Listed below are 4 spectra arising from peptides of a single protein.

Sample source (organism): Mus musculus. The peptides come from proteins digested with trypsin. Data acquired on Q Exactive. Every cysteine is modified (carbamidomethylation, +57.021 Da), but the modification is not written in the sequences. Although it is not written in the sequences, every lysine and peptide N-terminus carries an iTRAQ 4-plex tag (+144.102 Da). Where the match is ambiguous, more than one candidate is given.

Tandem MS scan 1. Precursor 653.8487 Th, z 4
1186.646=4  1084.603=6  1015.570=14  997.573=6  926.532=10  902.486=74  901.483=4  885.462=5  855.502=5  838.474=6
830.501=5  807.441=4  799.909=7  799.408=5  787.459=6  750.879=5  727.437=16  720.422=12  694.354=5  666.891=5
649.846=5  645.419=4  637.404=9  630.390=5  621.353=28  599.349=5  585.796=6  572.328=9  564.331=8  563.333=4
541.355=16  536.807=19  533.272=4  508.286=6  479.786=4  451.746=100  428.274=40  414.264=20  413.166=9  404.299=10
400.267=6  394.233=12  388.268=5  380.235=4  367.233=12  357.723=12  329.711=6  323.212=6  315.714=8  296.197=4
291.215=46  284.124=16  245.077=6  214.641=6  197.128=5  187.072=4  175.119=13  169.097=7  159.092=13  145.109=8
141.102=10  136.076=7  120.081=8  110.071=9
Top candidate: RFPLEDIPADETSAAQWLHK
Probability: 0.99
Ions assigned:
110.071,imm(H)
120.081,imm(F)
141.102,PA-CO internal
145.109,intact tag
159.092,imm(W)
169.097,PA internal
187.072,AD internal
214.641,y2²⁺
245.077,ED internal
284.124,PAD internal
291.215,y1
329.711,b4²⁺
394.233,b5²⁺
413.166,PADE internal
428.274,y2
451.746,b6²⁺
508.286,b7²⁺
533.272,y13³⁺
541.355,y3
649.846,b10²⁺
727.437,y4
750.879,y12²⁺
787.459,b5
799.408,y13²⁺
799.909,y13²⁺ M+1
838.474,y5-NH3
855.502,y5
885.462,b6-NH3
902.486,b6
926.532,y6
997.573,y7
1015.570,b7
1084.603,y8

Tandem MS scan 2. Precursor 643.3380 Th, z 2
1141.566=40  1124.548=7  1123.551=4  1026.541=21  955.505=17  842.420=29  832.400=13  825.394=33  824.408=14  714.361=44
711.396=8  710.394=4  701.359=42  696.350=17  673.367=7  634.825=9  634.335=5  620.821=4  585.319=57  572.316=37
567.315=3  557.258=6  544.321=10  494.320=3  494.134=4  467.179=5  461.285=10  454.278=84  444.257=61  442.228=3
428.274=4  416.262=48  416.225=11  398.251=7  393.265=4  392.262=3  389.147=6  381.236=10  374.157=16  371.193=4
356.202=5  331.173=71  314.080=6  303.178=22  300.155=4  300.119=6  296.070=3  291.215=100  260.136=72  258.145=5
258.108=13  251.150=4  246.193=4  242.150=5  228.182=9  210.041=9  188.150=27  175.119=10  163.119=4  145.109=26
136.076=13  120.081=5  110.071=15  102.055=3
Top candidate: DALQEMYK
Probability: 0.99
Ions assigned:
102.055,imm(E)
136.076,imm(Y)
145.109,intact tag
242.150,LQ internal
258.108,QE internal
260.136,b1
291.215,y1
303.178,a2
331.173,b2
371.193,LQE internal
389.147,QEM internal
416.262,a3
442.228,ALQE internal
444.257,b3
454.278,y2
544.321,a4
572.316,b4
585.319,y3
634.335,precursor-H2O²⁺
634.825,precursor-NH3²⁺
673.367,a5
696.350,y4-H2O
701.359,b5
714.361,y4
824.408,y5-H2O
825.394,y5-NH3
832.400,b6
842.420,y5
955.505,y6
1026.541,y7

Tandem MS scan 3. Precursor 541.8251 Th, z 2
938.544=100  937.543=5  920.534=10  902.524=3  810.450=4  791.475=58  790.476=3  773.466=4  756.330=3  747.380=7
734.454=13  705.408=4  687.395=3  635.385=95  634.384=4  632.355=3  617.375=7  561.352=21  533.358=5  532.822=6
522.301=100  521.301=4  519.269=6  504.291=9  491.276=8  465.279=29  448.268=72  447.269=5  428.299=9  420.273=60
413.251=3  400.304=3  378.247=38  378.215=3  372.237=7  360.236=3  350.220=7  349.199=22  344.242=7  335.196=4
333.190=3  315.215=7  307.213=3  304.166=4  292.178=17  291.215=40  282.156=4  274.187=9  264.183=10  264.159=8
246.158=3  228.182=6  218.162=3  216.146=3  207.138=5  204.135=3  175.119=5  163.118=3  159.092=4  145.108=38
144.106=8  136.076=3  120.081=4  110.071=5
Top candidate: FGVLGSSK
Probability: 0.99
Ions assigned:
120.081,imm(F)
145.108,intact tag
264.183,a1
274.187,y1-NH3
291.215,y1
292.178,b1
349.199,b2
360.236,y2-H2O
378.247,y2
420.273,a3
447.269,y3-H2O
448.268,b3
465.279,y3
504.291,y4-H2O
522.301,y4
532.822,precursor-H2O²⁺
533.358,a4
561.352,b4
617.375,y5-H2O
635.385,y5
687.395,b6-H2O
705.408,b6
734.454,y6
773.466,y7-H2O
791.475,y7

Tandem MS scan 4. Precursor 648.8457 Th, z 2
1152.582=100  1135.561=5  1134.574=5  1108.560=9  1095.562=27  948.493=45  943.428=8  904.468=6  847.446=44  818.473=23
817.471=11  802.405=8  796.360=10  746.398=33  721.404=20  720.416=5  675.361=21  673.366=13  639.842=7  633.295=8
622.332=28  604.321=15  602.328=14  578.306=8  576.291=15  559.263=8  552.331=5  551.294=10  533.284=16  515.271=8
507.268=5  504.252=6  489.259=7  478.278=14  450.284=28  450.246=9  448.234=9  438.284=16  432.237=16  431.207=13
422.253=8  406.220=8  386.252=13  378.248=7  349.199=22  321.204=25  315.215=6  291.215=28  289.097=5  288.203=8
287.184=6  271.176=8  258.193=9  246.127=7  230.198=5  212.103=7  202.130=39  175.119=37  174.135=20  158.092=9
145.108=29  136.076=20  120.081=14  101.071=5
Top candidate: GFTTAVQCLR
Probability: 0.99
Ions assigned:
101.071,imm(Q)
120.081,imm(F)
145.108,intact tag
158.092,y1-NH3
174.135,a1
175.119,y1
202.130,b1
271.176,y2-NH3
288.203,y2
289.097,QC internal
321.204,a2
349.199,b2
422.253,a3
431.207,y3-NH3
432.237,b3-H2O
448.234,y3
450.246,b3
533.284,b4-H2O
551.294,b4
559.263,y4-NH3
576.291,y4
604.321,b5-H2O
622.332,b5
639.842,precursor-H2O²⁺
675.361,y5
721.404,b6
746.398,y6
847.446,y7
948.493,y8
1095.562,y9

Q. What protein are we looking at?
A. 1-acyl-sn-glycerol-3-phosphate acyltransferase gamma (Agpat3, Q9D517).

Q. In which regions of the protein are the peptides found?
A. FGVLGSSK (112-119), GFTTAVQCLR (210-219), RFPLEDIPADETSAAQWLHK (257-276), DALQEMYK (282-289).

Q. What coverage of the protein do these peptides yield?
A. Of 376 residues, they cover 46 (12%).